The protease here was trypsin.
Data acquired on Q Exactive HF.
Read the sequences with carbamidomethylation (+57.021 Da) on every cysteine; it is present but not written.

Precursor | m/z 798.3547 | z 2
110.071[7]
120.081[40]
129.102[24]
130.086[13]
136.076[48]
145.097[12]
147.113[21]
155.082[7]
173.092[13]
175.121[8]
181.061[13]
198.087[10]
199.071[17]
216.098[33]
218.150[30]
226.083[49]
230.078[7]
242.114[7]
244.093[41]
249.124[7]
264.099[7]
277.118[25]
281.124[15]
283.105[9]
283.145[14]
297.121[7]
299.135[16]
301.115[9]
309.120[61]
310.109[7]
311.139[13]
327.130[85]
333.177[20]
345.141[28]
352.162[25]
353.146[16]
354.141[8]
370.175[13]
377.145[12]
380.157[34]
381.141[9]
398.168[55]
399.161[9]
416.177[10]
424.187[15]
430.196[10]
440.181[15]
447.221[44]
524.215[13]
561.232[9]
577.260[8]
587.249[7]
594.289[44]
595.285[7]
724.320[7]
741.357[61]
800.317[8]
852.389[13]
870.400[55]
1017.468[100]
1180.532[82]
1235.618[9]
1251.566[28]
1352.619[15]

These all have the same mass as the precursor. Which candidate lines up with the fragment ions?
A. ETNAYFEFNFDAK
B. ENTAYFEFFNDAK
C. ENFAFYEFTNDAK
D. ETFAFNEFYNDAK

B: ENTAYFEFFNDAK. Tally of matched b and y ions: 11 for A, 14 for B, 6 for C and 4 for D.

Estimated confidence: 0.99
Ion assignments: 120.081 Imm-F, 129.102 y1-H2O, 130.086 y1-NH3, 136.076 Imm-Y, 145.097 internal-TA-CO, 147.113 y1, 155.082 internal-TA-H2O, 173.092 internal-TA, 216.098 a2, 218.150 y2, 226.083 b2-H2O, 230.078 internal-ND, 244.093 b2, 249.124 internal-FE-CO, 277.118 internal-FE, 283.145 internal-YF-CO, 301.115 internal-NDA, 311.139 internal-YF, 327.130 b3-H2O, 333.177 y3, 345.141 b3, 377.145 internal-FND, 398.168 b4-H2O, 416.177 b4, 424.187 internal-FEF, 430.196 y4-NH3, 440.181 internal-YFE, 447.221 y4, 524.215 internal-FFND, 561.232 b5-H2O, 577.260 y5-NH3, 587.249 internal-YFEF, 594.289 y5, 741.357 y6, 852.389 y7-H2O, 870.400 y7, 1017.468 y8, 1180.532 y9, 1251.566 y10, 1352.619 y11